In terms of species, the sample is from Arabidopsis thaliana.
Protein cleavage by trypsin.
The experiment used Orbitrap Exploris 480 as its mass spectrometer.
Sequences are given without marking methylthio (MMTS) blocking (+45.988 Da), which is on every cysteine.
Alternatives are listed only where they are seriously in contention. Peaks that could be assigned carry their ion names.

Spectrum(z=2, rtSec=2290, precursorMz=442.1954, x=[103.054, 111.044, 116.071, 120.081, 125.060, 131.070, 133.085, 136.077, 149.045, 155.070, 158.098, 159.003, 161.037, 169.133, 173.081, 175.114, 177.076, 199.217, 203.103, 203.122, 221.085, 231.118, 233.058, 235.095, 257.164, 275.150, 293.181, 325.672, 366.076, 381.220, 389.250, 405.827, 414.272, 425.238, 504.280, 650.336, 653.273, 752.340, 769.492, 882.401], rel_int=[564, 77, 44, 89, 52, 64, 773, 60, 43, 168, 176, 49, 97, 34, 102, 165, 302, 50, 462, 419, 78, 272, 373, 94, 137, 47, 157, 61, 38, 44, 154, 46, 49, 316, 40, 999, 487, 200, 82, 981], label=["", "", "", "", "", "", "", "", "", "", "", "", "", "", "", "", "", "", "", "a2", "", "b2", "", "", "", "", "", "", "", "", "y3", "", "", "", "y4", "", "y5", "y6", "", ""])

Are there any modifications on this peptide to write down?
No, there is none to report.

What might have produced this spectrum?
MVCDTLR [95%]

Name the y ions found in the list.
y3, y4, y5 and y6.